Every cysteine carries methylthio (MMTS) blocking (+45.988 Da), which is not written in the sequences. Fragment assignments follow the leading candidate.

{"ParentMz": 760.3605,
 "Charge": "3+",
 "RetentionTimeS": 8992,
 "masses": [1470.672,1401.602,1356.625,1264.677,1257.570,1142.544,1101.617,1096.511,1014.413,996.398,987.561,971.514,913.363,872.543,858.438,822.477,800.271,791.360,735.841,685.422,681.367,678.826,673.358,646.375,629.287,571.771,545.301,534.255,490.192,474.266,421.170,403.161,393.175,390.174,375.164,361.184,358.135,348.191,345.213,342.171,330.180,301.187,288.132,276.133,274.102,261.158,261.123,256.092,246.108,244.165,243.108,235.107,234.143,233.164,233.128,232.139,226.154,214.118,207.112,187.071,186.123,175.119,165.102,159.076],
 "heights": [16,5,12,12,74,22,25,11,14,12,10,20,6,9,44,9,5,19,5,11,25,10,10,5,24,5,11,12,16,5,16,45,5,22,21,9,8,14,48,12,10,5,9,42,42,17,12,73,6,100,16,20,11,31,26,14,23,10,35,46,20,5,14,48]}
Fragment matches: 244.165 is y2, 345.213 is y3, 685.422 is y6, 822.477 is y7, 1142.544 is y10, 571.771 is y10²⁺, 1257.570 is y11, 629.287 is y11²⁺, 1356.625 is y12, 678.826 is y12²⁺, 1470.672 is y13, 735.841 is y13²⁺, 187.071 is b2, 274.102 is b3, 421.170 is b4, 534.255 is b5, 226.154 is y2-H2O, 256.092 is b3-H2O, 403.161 is b4-H2O, 791.360 is b7-H2O, 159.076 is a2, 246.108 is a3, 393.175 is a4, 186.123 is int NV-CO, 207.112 is int SF-CO, 214.118 is int NV, 233.164 is int FL-CO, 235.107 is int SF, 243.108 is int QN, 261.158 is int FL, 276.133 is int FQ, 330.180 is int SFL-H2O, 348.191 is int SFL, 390.174 is int FQN
Suggested sequence: DASFLFQNVN[+0.9840]GNCHNLITPK - high, 99%
Modified residues: deamidation on N10; Chemical formula: C99H151N27O31S2; Mass error: +3.8 ppm; Intensity explained: 70%; Bonds covered: 12 of 19; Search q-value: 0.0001; Protein's organism: Saccharomyces cerevisiae; Residues the ladder does not order: D1-A2, F6-Q7, G11-C13, N15-I17, P19-K20

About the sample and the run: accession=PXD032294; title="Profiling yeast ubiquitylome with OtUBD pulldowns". Taxonomy: Saccharomyces cerevisiae. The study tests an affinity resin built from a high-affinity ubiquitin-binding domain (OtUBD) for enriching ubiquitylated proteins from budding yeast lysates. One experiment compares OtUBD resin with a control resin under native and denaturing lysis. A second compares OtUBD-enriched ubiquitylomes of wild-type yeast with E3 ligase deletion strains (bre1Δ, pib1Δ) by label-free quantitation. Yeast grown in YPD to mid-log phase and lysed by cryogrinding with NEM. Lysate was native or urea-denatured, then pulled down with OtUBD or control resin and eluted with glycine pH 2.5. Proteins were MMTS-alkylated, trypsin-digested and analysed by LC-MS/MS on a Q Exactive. Digestion was done with trypsin. The measurements were made on Q Exactive.